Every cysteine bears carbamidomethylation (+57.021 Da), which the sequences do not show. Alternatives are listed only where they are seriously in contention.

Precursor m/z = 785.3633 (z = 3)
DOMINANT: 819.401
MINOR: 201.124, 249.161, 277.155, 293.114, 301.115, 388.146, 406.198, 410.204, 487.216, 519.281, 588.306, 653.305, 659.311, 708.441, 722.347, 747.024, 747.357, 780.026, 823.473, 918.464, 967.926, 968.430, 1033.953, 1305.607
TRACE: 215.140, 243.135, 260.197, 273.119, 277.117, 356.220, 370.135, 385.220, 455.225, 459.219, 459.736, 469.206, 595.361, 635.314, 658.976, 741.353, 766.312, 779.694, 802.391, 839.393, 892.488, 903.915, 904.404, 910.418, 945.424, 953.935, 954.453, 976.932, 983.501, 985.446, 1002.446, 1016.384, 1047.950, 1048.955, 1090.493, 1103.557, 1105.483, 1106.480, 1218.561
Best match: DIRPILDCVQQNSDEECLK and a sodium ion in place of a proton (+21.982 Da), position not fixed by the fragments 40%
Assigned peaks: a2 201.124, y2 260.197, b3 385.220, b5 595.361, b6 708.441, y18 3+ 747.024, y18 3+ isotope 747.357, y12 2+ 766.312, precursor-NH3 3+ 779.694, precursor-NH3 3+ isotope 780.026, b7 823.473, b16 2+ 967.926, b16 2+ isotope 968.430, y16-NH3 2+ 976.932, b8 983.501, y16 2+ 985.446, b17 2+ 1047.950

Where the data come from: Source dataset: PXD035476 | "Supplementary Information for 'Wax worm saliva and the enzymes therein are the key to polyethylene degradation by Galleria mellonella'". The biological source of the sample is Galleria mellonella. Conditions of this sample: material: saliva; time: larva; medium: beeswax. Proteolytic enzyme: trypsin. Measured on Q Exactive HF.